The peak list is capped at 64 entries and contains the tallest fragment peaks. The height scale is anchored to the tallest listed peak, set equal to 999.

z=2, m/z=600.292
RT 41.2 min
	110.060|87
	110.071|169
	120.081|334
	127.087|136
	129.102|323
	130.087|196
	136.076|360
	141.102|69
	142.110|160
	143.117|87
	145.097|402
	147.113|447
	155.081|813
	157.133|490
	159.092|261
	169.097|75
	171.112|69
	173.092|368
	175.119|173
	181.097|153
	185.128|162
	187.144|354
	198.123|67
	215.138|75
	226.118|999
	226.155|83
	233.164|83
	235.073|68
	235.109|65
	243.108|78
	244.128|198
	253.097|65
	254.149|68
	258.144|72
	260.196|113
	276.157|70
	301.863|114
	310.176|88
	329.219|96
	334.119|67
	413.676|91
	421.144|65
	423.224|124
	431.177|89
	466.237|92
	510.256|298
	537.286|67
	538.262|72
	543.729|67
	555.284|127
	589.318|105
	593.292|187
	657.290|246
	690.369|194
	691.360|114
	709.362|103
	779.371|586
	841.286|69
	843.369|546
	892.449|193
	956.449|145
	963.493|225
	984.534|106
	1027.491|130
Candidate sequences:
#1 ATAIWM[Oxidation]SFEK (99%)
Modified residues: oxidation on M6
Molecular formula: C55H82N12O16S
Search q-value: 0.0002
Neutral mass: 1198.569 Da
Identified fragments: 147.113 [y1+] | 276.157 [y2+] | 423.224 [y3+] | 510.256 [y4+] | 657.290 [y5+] | 843.369 [y6+] | 956.449 [y7+] | 1027.491 [y8+] | 173.092 [b2+] | 244.128 [b3+] | 129.102 [y1-H2O+] | 130.087 [y1-NH3+] | 258.144 [y2-H2O+] | 593.292 [y5-CH4SO+] | 779.371 [y6-CH4SO+] | 413.676 [y6-NH3++] | 892.449 [y7-CH4SO+] | 963.493 [y8-CH4SO+] | 155.081 [b2-H2O+] | 226.118 [b3-H2O+] | 145.097 [a2+] | 157.133 [int. AI-CO] | 185.128 [int. AI] | 235.073 [int. M[Oxidation]S] | 235.109 [int. SF] | 334.119 [int. WM[Oxidation]] | 120.081 [imm F] | 159.092 [imm W]

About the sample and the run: Proteins were cut into peptides with trypsin. The fragmentation method was HCD, and the measurements were made on Q Exactive.